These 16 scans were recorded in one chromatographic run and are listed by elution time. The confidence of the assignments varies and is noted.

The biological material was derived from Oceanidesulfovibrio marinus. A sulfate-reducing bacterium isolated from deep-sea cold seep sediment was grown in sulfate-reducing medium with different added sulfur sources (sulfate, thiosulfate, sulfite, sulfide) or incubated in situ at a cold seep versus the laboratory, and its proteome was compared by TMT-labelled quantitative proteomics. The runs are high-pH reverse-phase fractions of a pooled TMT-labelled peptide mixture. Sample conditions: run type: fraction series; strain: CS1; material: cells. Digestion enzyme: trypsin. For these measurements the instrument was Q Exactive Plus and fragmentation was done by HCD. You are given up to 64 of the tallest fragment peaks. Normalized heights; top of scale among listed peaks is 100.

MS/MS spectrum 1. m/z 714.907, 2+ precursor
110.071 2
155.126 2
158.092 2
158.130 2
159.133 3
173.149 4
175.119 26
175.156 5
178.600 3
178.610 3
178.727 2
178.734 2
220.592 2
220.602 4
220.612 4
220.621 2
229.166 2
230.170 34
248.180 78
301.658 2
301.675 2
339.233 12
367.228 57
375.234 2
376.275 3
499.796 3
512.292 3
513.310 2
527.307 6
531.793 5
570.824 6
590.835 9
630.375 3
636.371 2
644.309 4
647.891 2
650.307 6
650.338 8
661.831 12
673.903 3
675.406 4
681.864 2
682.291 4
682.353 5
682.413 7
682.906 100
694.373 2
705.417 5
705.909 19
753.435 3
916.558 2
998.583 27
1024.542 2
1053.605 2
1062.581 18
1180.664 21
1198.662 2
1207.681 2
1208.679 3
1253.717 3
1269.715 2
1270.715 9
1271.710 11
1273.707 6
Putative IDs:
  [TMT6plex]-HPGTLGM[Oxidation]NK[TMT6plex]: 90%
Theoretical neutral mass: 1427.7961 Da; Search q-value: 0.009
Peak annotations: y1 at 376.275; y4 at 694.373; y8 at 1062.581; y8²⁺ at 531.793; b1 at 367.228; y4-CH4SO at 630.375; y8-CH4SO at 998.583; y8-CH4SO²⁺ at 499.796; a1 at 339.233; precursor-CH4SO²⁺ at 682.906; imm H at 110.071; tag ion at 230.170

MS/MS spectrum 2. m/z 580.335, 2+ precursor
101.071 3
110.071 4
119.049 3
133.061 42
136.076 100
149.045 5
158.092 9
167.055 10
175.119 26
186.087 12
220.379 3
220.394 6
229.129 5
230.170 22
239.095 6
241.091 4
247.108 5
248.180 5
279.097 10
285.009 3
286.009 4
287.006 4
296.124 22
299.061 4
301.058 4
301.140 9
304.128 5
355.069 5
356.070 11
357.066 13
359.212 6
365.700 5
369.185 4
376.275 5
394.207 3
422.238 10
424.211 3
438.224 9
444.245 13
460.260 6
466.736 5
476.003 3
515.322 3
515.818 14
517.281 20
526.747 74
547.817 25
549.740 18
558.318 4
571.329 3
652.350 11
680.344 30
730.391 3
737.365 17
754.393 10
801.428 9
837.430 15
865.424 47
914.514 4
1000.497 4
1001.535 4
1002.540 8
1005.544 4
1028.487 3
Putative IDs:
  [TMT6plex]-TEQAAALAR: 90%
Theoretical neutral mass: 1158.6560 Da; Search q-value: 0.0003
Peak annotations: y1 at 175.119; b2 at 460.260; b5 at 730.391; b6 at 801.428; b7 at 914.514; y1-NH3 at 158.092; y2-NH3 at 229.129; precursor-H2O²⁺ at 571.329; imm Q at 101.071; tag ion at 230.170

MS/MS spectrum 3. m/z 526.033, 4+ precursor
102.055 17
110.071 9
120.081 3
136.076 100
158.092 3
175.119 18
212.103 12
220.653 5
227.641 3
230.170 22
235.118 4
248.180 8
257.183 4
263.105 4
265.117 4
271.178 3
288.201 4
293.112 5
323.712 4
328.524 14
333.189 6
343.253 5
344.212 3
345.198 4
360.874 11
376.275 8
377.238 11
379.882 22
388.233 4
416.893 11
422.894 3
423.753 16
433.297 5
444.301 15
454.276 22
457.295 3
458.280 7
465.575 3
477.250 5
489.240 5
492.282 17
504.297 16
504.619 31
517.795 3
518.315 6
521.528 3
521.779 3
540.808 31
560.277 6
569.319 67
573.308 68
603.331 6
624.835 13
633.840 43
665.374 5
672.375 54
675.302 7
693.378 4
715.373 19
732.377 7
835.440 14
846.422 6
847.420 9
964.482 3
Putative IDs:
  [TMT6plex]-IDDVYEGPHAENK[TMT6plex]R: 99%
Theoretical neutral mass: 2100.1006 Da; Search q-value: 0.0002; Protein: GDP-mannose 4,6-dehydratase (gmd, A0A6P1ZKI0)
Peak annotations: y1 at 175.119; y3²⁺ at 323.712; y4²⁺ at 388.233; y5²⁺ at 423.753; y6²⁺ at 492.282; y6³⁺ at 328.524; y7²⁺ at 540.808; y7³⁺ at 360.874; y8²⁺ at 569.319; y8³⁺ at 379.882; y9²⁺ at 633.840; y9³⁺ at 422.894; y10²⁺ at 715.373; y10³⁺ at 477.250; b1 at 343.253; b2 at 458.280; b3 at 573.308; b4 at 672.375; b5 at 835.440; b6 at 964.482; y1-NH3 at 158.092; y9-H2O²⁺ at 624.835; precursor-H2O⁴⁺ at 521.528; precursor-NH3⁴⁺ at 521.779; int(PH) at 235.118; int(YE-CO) at 265.117; int(YE) at 293.112; imm E at 102.055; imm H at 110.071; imm Y at 136.076; tag ion at 230.170

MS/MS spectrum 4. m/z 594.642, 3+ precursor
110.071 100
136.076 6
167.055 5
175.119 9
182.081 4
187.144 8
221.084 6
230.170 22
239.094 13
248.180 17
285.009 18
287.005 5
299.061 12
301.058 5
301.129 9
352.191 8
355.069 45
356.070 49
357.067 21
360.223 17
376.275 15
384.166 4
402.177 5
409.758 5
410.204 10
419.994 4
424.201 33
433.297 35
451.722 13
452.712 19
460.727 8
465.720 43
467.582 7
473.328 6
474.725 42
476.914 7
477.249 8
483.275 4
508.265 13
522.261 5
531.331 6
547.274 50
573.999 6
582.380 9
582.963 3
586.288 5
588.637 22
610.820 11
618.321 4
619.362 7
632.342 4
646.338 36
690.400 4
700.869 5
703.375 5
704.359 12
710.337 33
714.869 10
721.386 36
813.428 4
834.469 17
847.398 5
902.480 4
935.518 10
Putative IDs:
  [TMT6plex]-MADYHTIQC[Carbamidomethyl]GK[TMT6plex]: 99%
Theoretical neutral mass: 1780.9006 Da; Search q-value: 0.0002; Protein: Type I-E CRISPR-associated protein Cas5/CasD (cas5e, A0ABX6NCV5)
Peak annotations: y1 at 376.275; y2 at 433.297; y4 at 721.386; y5 at 834.469; y6 at 935.518; y8²⁺ at 618.321; b3 at 547.274; b4 at 710.337; b5 at 847.398; b5²⁺ at 424.201; b6²⁺ at 474.725; y4-H2O at 703.375; y4-NH3 at 704.359; b6-H2O²⁺ at 465.720; b7-H2O²⁺ at 522.261; b8-H2O²⁺ at 586.288; precursor-H2O³⁺ at 588.637; int(YH) at 301.129; int(YHT-H2O) at 384.166; int(YHT) at 402.177; imm H at 110.071; imm Y at 136.076; tag ion at 230.170

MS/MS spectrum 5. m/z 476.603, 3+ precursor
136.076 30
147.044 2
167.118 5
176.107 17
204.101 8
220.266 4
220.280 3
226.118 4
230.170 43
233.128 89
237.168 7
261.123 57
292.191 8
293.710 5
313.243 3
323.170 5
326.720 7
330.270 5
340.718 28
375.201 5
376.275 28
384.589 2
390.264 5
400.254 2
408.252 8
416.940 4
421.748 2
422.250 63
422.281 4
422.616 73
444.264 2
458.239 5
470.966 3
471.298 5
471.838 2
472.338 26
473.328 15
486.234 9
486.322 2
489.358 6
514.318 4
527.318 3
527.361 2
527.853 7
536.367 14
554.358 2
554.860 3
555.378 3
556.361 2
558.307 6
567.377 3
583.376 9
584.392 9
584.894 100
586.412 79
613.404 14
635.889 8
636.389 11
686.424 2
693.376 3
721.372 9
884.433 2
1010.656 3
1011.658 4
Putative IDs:
  [TMT6plex]-VDNYYAPK[TMT6plex]: 90%
Theoretical neutral mass: 1426.7862 Da; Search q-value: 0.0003; Protein: dTDP-4-dehydrorhamnose 3,5-epimerase (rfbC, A0A6P1ZQ69)
Peak annotations: y1 at 376.275; y2 at 473.328; y2²⁺ at 237.168; b2 at 444.264; b3 at 558.307; b4 at 721.372; b5 at 884.433; a4 at 693.376; imm Y at 136.076; tag ion at 230.170

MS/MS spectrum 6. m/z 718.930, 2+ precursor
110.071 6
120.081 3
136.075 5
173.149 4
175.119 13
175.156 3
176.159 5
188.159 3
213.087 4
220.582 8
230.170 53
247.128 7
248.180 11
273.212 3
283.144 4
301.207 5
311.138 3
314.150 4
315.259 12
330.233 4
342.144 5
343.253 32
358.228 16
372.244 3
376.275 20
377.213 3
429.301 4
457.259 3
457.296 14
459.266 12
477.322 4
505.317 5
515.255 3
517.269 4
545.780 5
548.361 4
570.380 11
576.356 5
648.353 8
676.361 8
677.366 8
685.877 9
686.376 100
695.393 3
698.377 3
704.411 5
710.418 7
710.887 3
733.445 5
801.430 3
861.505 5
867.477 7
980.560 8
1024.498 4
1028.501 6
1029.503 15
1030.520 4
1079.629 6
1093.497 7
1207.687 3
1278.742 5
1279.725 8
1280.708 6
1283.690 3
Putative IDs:
  [TMT6plex]-QVLYQAEK[TMT6plex]: 99%
Theoretical neutral mass: 1435.8441 Da; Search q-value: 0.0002; Protein: DeoR family transcriptional regulator (DQK91_16800, A0A6P1ZE29)
Peak annotations: y1 at 376.275; y2 at 505.317; y3 at 576.356; y4 at 704.411; y5 at 867.477; y6 at 980.560; y7 at 1079.629; b1 at 358.228; b2 at 457.296; b3 at 570.380; b4 at 733.445; b5 at 861.505; a1 at 330.233; a2 at 429.301; precursor-NH3²⁺ at 710.418; imm Y at 136.075; tag ion at 230.170

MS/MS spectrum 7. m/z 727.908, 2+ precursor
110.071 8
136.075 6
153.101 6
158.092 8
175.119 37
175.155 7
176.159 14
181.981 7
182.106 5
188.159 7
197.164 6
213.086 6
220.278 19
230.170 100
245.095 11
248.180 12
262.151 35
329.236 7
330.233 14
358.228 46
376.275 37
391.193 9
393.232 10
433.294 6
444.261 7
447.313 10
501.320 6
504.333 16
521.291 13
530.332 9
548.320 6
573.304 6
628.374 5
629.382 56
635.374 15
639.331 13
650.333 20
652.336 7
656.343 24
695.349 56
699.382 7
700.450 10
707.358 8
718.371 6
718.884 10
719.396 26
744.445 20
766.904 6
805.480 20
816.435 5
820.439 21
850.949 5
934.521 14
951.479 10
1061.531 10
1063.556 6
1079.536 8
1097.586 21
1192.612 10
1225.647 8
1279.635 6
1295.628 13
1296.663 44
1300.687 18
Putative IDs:
  [TMT6plex]-QYEGLMQK[TMT6plex]: 99%
Theoretical neutral mass: 1453.8005 Da; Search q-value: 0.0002; Protein: Protein translocase subunit SecY (secY, A0A6P1ZH25)
Peak annotations: y1 at 376.275; y2 at 504.333; y3 at 635.374; y5 at 805.480; y6 at 934.521; y7 at 1097.586; b1 at 358.228; b2 at 521.291; b3 at 650.333; b4 at 707.358; b5 at 820.439; b6 at 951.479; b7 at 1079.536; b7-H2O at 1061.531; a1 at 330.233; precursor-NH3²⁺ at 719.396; imm Y at 136.075; tag ion at 230.170

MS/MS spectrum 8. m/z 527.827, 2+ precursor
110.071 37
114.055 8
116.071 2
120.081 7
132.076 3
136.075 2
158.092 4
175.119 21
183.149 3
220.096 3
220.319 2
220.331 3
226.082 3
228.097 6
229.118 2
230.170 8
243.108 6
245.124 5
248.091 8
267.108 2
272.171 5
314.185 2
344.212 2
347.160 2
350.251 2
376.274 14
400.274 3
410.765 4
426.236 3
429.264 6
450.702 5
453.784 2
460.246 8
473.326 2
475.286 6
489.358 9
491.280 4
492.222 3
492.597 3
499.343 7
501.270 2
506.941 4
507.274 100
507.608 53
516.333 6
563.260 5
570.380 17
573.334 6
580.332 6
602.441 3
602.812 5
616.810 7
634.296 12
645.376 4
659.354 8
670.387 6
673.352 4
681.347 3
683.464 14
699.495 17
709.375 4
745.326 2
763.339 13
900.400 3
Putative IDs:
  [Acetyl]-ANQPILK[TMT6plex]: 90%
Theoretical neutral mass: 1053.6385 Da; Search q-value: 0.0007; Protein: ATP phosphoribosyltransferase (hisG, A0A6P1ZJL5)
Peak annotations: y1 at 376.274; y2 at 489.358; y3 at 602.441; y4 at 699.495; y4²⁺ at 350.251; b1 at 114.055; b2 at 228.097; tag ion at 230.170

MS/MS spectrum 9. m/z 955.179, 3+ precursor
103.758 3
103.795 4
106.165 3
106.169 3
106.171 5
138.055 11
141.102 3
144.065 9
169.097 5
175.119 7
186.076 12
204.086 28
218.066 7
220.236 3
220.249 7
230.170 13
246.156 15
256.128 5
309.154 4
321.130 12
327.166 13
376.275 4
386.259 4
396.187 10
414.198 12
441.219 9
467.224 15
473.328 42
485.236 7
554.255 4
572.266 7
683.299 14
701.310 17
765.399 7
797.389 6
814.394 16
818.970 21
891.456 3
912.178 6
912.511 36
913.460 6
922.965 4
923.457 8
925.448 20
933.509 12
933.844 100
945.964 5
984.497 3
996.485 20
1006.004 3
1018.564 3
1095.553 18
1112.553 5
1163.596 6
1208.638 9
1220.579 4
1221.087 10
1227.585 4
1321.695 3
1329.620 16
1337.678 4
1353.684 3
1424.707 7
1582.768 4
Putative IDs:
  [TMT6plex]-GVTYDSGGLSLK[TMT6plex]PSNSM[Oxidation]ATM[Oxidation]K[TMT6plex]: 60%
  anything else: 40%
Peak annotations: y1 at 376.275; y9 at 1227.585; b2 at 386.259; b5 at 765.399; b12²⁺ at 818.970; y9-CH4SO at 1163.596; precursor-CH4SO³⁺ at 933.844; tag ion at 230.170

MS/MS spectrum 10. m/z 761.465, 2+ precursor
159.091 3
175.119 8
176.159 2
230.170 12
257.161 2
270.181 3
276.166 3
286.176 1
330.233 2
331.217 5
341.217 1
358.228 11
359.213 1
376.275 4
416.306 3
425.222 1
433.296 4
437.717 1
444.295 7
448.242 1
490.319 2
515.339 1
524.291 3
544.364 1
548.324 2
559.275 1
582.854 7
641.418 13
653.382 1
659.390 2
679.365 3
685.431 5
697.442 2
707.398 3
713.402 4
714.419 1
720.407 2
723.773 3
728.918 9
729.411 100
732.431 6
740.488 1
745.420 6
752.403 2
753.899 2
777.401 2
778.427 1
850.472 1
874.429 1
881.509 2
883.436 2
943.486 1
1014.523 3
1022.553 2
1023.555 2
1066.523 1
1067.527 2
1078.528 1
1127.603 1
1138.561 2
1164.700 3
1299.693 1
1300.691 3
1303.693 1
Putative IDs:
  [TMT6plex]-QPPMVVPPAK[TMT6plex]: 98%
Theoretical neutral mass: 1520.9155 Da; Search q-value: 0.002
Peak annotations: y1 at 376.275; y3 at 544.364; y4 at 641.418; y5 at 740.488; y9 at 1164.700; y9²⁺ at 582.854; b1 at 358.228; b6 at 881.509; a1 at 330.233; tag ion at 230.170

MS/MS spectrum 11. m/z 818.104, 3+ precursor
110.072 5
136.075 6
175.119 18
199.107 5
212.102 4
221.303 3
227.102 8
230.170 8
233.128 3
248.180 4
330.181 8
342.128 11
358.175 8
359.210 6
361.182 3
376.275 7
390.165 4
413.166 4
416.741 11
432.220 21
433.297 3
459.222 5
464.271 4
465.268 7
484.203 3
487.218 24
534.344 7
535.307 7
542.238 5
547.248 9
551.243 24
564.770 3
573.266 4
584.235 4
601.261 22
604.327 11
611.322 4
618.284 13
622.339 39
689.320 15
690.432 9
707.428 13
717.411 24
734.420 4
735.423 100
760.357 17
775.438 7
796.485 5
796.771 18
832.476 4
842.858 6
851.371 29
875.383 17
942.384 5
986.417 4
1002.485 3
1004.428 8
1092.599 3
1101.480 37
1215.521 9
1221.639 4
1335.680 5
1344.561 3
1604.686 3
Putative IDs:
  [TMT6plex]-M[Oxidation]QLGIETPLYM[Oxidation]SHGVASK[TMT6plex]: 60%
  anything else: 40%
Peak annotations: y1 at 376.275; y3 at 534.344; y5 at 690.432; precursor-CH4SO³⁺ at 796.771; imm H at 110.072; imm Y at 136.075; tag ion at 230.170

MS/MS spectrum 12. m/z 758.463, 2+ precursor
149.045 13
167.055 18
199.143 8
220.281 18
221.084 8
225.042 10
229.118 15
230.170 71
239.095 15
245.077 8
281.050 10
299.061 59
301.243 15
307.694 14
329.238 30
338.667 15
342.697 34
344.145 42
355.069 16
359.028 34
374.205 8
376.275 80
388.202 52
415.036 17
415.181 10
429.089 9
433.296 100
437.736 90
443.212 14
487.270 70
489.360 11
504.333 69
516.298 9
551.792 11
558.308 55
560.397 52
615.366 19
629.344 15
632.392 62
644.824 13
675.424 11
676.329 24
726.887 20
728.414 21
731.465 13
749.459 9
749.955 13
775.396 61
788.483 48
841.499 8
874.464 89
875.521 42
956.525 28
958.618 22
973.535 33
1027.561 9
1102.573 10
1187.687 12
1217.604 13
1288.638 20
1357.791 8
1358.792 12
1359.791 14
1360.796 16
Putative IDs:
  [TMT6plex]-VNDAVIDAIK[TMT6plex]: 99%
Theoretical neutral mass: 1514.9074 Da; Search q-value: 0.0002; Protein: Acetate kinase (ackA, A0A6P1ZHA9)
Peak annotations: y1 at 376.275; y2 at 489.360; y3 at 560.397; y4 at 675.424; y7 at 958.618; y9 at 1187.687; b1 at 329.238; b3 at 558.308; b4 at 629.344; b5 at 728.414; b6 at 841.499; b7 at 956.525; b8 at 1027.561; a1 at 301.243; precursor-H2O²⁺ at 749.459; precursor-NH3²⁺ at 749.955; tag ion at 230.170
Apparently also in the isolation window: [TMT6plex]-SAQC[Carbamidomethyl]VVVEDAISGVQAGK[TMT6plex] (3+, m/z 759.42): y2 at 433.296; y3 at 504.333; b3 at 516.298; y4 at 632.392; b4 at 676.329; y5 at 731.465; b5 at 775.396; y6 at 788.483; b6 at 874.464; b7 at 973.535; b8 at 1102.573; b9 at 1217.604; b10 at 1288.638

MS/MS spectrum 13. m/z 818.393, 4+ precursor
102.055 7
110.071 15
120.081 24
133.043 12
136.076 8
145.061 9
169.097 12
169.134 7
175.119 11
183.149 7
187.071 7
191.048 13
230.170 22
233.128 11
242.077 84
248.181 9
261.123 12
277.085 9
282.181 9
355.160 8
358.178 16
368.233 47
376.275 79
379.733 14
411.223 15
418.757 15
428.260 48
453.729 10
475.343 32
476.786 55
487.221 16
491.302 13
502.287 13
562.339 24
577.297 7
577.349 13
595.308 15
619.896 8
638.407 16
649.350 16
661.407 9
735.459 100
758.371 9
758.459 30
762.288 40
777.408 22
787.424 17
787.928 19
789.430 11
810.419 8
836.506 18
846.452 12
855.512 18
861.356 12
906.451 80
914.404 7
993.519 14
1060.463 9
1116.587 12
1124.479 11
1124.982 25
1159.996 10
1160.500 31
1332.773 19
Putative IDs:
  [TMT6plex]-SMTGGQGTFAMEFDHYEEAPPPVADK[TMT6plex]: 90%
Theoretical neutral mass: 3269.5415 Da; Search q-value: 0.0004; Protein: Elongation factor G (fusA, A0A6P1ZPD8)
Peak annotations: y1 at 376.275; y2 at 491.302; y3 at 562.339; y4 at 661.407; y5 at 758.459; y5²⁺ at 379.733; y6 at 855.512; y6²⁺ at 428.260; y7²⁺ at 476.786; b18²⁺ at 1124.479; b19²⁺ at 1159.996; int(PPPVAD) at 577.297; imm E at 102.055; imm H at 110.071; imm F at 120.081; imm Y at 136.076; tag ion at 230.170; b18²⁺ iso1 at 1124.982

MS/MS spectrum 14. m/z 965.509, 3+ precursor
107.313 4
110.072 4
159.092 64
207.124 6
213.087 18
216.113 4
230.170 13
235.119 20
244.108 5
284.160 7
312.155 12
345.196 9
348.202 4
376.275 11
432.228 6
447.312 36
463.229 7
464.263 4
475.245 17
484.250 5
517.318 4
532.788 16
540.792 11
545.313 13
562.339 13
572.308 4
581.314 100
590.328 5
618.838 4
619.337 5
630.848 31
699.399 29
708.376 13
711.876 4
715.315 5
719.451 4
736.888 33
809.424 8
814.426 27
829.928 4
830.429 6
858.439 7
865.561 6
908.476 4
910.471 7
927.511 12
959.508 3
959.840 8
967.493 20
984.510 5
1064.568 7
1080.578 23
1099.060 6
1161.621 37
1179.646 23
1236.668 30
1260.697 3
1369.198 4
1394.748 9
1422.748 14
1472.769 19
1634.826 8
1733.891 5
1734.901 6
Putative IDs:
  [TMT6plex]-DSIYTTGLVGWPDVPHIDHDAK[TMT6plex]: 99%
Theoretical neutral mass: 2893.5016 Da; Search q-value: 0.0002
Peak annotations: y1 at 376.275; y2 at 447.312; y3 at 562.339; y4 at 699.399; y5 at 814.426; y6 at 927.511; y6²⁺ at 464.263; y7 at 1064.568; y7²⁺ at 532.788; y8 at 1161.621; y8²⁺ at 581.314; y9 at 1260.697; y9²⁺ at 630.848; y11 at 1472.769; y11²⁺ at 736.888; y12²⁺ at 829.928; y13²⁺ at 858.439; b1 at 345.196; b2 at 432.228; b3 at 545.313; b4 at 708.376; b5 at 809.424; b6 at 910.471; b7 at 967.493; b8 at 1080.578; b9 at 1179.646; b10 at 1236.668; b11 at 1422.748; b13 at 1634.826; b14 at 1733.891; b16²⁺ at 984.510; y8-H2O²⁺ at 572.308; a3 at 517.318; a11 at 1394.748; precursor-H2O³⁺ at 959.508; precursor-NH3³⁺ at 959.840; int(PH-CO) at 207.124; int(PD) at 213.087; int(GW-CO) at 216.113; int(PH) at 235.119; int(GW) at 244.108; int(PDV) at 312.155; int(PHI) at 348.202; int(PHID) at 463.229; int(PHIDHD) at 715.315; imm H at 110.072; imm W at 159.092; tag ion at 230.170; y12²⁺ iso1 at 830.429; b14 iso1 at 1734.901

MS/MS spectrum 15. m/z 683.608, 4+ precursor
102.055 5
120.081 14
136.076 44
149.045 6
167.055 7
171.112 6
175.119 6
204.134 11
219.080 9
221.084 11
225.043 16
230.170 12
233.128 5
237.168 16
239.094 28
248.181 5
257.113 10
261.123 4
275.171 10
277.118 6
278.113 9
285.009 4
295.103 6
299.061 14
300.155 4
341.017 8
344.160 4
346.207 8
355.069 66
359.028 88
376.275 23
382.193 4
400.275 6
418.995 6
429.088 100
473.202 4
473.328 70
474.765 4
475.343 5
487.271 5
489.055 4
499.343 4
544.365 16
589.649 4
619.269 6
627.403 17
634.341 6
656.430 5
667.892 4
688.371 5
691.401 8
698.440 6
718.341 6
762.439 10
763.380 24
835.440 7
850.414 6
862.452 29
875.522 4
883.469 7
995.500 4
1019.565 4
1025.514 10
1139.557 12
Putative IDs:
  [TMT6plex]-EQFEVYNPYTEQVIAM[Oxidation]APK[TMT6plex]: 99%
Theoretical neutral mass: 2730.3980 Da; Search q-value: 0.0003
Peak annotations: y1 at 376.275; y2 at 473.328; y2²⁺ at 237.168; y3 at 544.365; y4 at 691.401; y4²⁺ at 346.207; y5 at 762.439; y6 at 875.522; b2 at 487.271; b3 at 634.341; b4 at 763.380; b5 at 862.452; b6 at 1025.514; b7 at 1139.557; y4-CH4SO at 627.403; y5-CH4SO at 698.440; int(PYTEQ) at 619.269; int(PYTEQV) at 718.341; imm E at 102.055; imm F at 120.081; imm Y at 136.076; tag ion at 230.170

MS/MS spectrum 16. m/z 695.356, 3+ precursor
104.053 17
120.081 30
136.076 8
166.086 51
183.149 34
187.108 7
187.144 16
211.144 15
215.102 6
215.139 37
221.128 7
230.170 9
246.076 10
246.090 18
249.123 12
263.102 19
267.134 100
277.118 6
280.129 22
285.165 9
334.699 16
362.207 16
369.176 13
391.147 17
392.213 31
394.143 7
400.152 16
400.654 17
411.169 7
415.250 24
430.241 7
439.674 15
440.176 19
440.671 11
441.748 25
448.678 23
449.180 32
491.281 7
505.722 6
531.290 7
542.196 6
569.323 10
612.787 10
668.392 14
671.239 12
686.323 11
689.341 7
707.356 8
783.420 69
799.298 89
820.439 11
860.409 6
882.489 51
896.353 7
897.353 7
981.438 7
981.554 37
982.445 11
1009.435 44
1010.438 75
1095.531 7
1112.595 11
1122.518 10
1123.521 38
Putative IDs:
  [TMT6plex]-DFQSILQYAEETPASR: 90%
Theoretical neutral mass: 2083.0425 Da; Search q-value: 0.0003
Peak annotations: y4 at 430.241; y5 at 531.290; y8 at 860.409; b4 at 707.356; b5 at 820.439; imm F at 120.081; imm Y at 136.076; tag ion at 230.170